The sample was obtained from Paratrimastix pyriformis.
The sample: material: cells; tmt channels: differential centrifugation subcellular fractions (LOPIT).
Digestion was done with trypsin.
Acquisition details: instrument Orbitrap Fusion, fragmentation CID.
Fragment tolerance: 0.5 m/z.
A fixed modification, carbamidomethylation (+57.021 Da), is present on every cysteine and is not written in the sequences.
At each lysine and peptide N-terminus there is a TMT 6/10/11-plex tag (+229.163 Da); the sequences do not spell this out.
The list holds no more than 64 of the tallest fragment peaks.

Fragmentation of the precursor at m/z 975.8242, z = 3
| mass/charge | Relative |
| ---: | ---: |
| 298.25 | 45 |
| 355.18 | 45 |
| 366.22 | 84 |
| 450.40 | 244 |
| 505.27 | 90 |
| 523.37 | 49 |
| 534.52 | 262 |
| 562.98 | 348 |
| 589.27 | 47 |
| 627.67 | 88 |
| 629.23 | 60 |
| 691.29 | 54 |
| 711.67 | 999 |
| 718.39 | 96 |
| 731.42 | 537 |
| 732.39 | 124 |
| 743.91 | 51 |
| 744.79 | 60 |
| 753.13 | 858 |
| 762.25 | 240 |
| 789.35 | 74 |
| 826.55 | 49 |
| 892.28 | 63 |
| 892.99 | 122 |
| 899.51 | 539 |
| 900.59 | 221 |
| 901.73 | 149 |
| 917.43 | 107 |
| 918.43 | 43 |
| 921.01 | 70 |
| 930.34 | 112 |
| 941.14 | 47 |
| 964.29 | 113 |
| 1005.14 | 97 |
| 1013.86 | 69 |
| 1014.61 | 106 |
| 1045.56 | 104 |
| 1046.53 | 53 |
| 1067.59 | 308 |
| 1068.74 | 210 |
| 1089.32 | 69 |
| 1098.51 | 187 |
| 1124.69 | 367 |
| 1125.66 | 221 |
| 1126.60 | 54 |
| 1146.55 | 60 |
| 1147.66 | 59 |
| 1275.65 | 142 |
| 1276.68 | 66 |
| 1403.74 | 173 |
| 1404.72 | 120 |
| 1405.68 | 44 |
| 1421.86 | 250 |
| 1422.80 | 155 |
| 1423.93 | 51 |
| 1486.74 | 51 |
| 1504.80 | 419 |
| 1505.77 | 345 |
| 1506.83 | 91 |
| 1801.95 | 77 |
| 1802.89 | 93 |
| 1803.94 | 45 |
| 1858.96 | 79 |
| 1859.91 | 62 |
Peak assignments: [(711.67, "y12++"), (753.13, "b11++"), (899.51, "y6"), (731.42, "y4"), (1504.80, "b11"), (1124.69, "y9"), (562.98, "y9++"), (1505.77, "b11 isotope"), (1067.59, "y8"), (534.52, "y8++"), (1421.86, "y12"), (450.40, "y6++"), (762.25, "y13++"), (900.59, "y6 isotope"), (1125.66, "y9 isotope"), (1068.74, "y8 isotope"), (1098.51, "b19++"), (1403.74, "b10"), (1422.80, "y12 isotope"), (1275.65, "b9 or b22++"), (732.39, "y4 isotope"), (1404.72, "b10 isotope"), (930.34, "b15++"), (917.43, "b6"), (1045.56, "b7"), (1005.14, "y17++ or b17-H2O++"), (718.39, "b4"), (1802.89, "b14 isotope"), (505.27, "y2"), (627.67, "y10++"), (366.22, "y4++"), (1858.96, "b15"), (1801.95, "b14"), (789.35, "b5"), (921.01, "b15-H2O++"), (1859.91, "b15 isotope"), (1046.53, "b7 isotope"), (1486.74, "b11-H2O"), (743.91, "b11-H2O++"), (523.37, "b7++"), (589.27, "b3"), (941.14, "y16++"), (918.43, "b6 isotope")]
Best candidate: DIMEAQQTEQTPAEGPAPAPEEK, 99%
Modifications: only the fixed ones | Monoisotopic mass: 2924.4479 Da | Explained intensity: 86% | Cleavages seen: 13 of 22 | From protein: Uncharacterized protein (PAPYR_1050, A0ABQ8UTF4) | Residues: 61-83 | Taxon: Paratrimastix pyriformis | Precursor neutral mass: 2924.451 Da | Order taken from the database: D1-M3, T8-Q10, P12-A13, P16-A17, P18-A19, P20-E21, E22-K23